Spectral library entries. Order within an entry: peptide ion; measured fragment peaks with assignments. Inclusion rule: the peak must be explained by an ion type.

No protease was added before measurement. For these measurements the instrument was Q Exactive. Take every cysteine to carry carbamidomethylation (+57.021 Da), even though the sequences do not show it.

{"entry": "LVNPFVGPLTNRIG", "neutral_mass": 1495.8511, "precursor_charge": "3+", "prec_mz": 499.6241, "mz": [155.08, 185.17, 213.16, 217.13, 245.13, 327.20, 344.20, 359.17, 372.20, 376.72, 385.73, 401.22, 459.27, 560.32, 571.32, 655.39, 673.40, 727.41, 770.46, 827.47, 926.55], "y": [1349, 3667, 1770, 2786, 2474, 2086, 1167, 2036, 568, 1434, 1320, 589, 2827, 10000, 1423, 556, 4697, 1445, 3633, 7456, 2856], "ann": ["int GP", "a2", "b2", "int PF-CO", "int PF", "b3", "int PFV", "int NPF", "int TNR", "y7-H2O^2", "y7^2", "int PFVG", "y4", "y5", "b5", "y6-H2O", "y6", "b7", "y7", "y8", "y9"]}
How sure: 0.99